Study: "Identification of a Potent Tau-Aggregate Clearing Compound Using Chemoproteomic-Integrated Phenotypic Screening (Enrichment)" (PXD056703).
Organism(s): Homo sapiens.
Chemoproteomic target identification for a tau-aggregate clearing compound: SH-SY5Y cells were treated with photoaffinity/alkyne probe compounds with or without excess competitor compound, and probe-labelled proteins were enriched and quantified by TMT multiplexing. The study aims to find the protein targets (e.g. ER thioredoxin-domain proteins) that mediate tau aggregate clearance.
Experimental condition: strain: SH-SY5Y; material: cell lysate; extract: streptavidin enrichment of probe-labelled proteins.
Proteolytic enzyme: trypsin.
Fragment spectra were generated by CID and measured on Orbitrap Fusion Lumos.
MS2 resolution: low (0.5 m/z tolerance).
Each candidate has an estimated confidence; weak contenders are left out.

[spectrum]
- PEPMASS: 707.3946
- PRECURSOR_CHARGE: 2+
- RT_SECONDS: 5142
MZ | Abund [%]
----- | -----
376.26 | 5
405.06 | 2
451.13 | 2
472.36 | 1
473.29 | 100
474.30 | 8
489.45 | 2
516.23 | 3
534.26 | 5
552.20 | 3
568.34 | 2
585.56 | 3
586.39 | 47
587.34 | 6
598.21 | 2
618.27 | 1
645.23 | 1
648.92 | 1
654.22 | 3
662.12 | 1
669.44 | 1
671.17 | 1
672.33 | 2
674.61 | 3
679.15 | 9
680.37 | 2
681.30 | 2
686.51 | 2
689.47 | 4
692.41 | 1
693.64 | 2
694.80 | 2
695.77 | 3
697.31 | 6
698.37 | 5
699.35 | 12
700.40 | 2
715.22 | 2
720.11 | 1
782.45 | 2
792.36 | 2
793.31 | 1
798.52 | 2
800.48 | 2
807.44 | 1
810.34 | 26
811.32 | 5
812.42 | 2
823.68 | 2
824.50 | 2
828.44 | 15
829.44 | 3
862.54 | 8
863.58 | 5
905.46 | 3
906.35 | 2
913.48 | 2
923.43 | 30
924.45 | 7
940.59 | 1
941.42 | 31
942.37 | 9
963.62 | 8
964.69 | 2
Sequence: ETGYTYILPK(+229.16) (high, 99%)
PTMs: a TMT 6/10/11-plex tag on K10
Formula: C64[13C]4H105N12[15N]O19
Calculated monoisotopic mass: 1412.7754 Da
Matched intensity: 77%
Cleavages seen: 6 of 9
Protein match: Pre-mRNA-processing-splicing factor 8 (PRPF8, Q6P2Q9)
Protein's organism: Homo sapiens
Observed mass: 1412.775 Da
Peak assignments:
- 473.29: y2
- 586.39: y3
- 941.42: b8
- 923.43: b8-H2O
- 810.34: b7-H2O
- 828.44: b7
- 942.37: b8+i
- 862.54: y5
- 474.30: y2+i
- 963.62: y6
- 924.45: b8-H2O+i
- 587.34: y3+i
- 697.31: b6-H2O
- 811.32: b7-H2O+i
- 863.58: y5+i
- 376.26: y1
- 534.26: b5-H2O
- 829.44: b7+i
- 552.20: b5
- 913.48: a8
- 715.22: b6
- 964.69: y6+i